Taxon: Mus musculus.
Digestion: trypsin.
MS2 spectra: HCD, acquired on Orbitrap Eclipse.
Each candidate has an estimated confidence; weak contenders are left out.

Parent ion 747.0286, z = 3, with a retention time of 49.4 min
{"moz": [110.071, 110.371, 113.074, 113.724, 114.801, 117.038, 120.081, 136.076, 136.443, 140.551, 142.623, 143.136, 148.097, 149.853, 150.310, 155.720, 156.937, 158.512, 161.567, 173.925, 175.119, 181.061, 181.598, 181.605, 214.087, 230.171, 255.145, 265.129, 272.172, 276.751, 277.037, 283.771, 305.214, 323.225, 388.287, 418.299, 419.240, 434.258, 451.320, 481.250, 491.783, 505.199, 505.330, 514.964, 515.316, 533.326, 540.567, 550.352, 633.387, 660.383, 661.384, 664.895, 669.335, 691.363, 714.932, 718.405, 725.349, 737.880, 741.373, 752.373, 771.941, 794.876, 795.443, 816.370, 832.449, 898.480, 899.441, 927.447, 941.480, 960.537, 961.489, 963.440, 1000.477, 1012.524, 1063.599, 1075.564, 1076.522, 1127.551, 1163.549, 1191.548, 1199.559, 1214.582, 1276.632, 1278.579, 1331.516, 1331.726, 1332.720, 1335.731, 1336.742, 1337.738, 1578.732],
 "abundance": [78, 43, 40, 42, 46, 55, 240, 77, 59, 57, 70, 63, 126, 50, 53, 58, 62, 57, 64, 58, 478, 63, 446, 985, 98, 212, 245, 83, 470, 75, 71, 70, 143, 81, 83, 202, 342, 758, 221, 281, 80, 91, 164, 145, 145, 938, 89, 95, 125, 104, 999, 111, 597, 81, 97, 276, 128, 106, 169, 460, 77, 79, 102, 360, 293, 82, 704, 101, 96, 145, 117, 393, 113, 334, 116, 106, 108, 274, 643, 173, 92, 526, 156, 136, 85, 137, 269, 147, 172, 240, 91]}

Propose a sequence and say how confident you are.
[TMTpro]-EVQGNESDLFM[Oxidation]SYFPR, probability 0.99

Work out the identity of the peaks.
- y1+, 175.119
- y2+, 272.172
- y3+, 419.240
- y5+, 669.335
- y6+, 816.370
- y7+, 963.440
- y8+, 1076.522
- y9+, 1191.548
- y10+, 1278.579
- b1+, 434.258
- b2+, 533.326
- b3+, 661.384
- b4+, 718.405
- b5+, 832.449
- b6+, 961.489
- b8+, 1163.549
- b9+, 1276.632
- y2-NH3+, 255.145
- y6-CH4SO+, 752.373
- y7-CH4SO+, 899.441
- y8-CH4SO+, 1012.524
- y9-CH4SO+, 1127.551
- y10-CH4SO+, 1214.582
- b2-H2O+, 515.316
- a2+, 505.330
- a3+, 633.387
- imm F, 120.081
- imm Y, 136.076
- whole tag, 305.214

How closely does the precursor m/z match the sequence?
The theoretical value, m/z 747.0269, yields a relative error of +2.3 ppm.

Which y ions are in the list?
y1, y2, y3, y5, y6, y7, y8, y9 and y10.

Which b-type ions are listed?
b1, b2, b3, b4, b5, b6, b8 and b9.

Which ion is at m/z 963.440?
m/z 963.440: y7+, the last 7 residues (FMSYFPR), charge 1+.